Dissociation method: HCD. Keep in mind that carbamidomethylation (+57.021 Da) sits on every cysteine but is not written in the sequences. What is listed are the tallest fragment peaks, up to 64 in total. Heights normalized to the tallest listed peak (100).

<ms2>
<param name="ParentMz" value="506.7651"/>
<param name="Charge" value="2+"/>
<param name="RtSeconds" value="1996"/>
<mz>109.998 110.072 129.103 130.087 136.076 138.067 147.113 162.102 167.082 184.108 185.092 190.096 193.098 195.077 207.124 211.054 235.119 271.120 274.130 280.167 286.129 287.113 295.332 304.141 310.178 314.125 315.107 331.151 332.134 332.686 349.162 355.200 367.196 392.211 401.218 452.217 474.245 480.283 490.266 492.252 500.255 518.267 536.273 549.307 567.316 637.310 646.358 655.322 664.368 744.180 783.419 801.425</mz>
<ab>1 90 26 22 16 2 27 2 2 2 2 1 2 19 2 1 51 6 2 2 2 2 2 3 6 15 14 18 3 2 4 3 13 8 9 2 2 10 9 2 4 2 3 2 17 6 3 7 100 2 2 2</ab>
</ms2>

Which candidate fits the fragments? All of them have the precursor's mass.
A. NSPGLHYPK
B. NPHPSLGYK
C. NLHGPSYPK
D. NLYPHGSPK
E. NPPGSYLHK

B

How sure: 0.99
What each peak is: 664.368 is y6 | 110.072 is H immonium | 235.119 is internal-PH | 147.113 is y1 | 129.103 is y1-H2O | 130.087 is y1-NH3 | 195.077 is b2-NH3 | 331.151 is b3-H2O | 567.316 is y5 | 136.076 is Y immonium | 367.196 is y3 | 480.283 is y4 | 401.218 is y7 2+ | 392.211 is y7-H2O 2+ | 310.178 is y2 | 349.162 is b3 | 332.134 is b3-NH3 | 646.358 is y6-H2O | 355.200 is internal-PSLG | 783.419 is y7-H2O | 801.425 is y7 | 549.307 is y5-H2O | 207.124 is internal-PH-CO | 332.686 is y6 2+ | 167.082 is internal-PS-H2O | 184.108 is a2 | 185.092 is internal-PS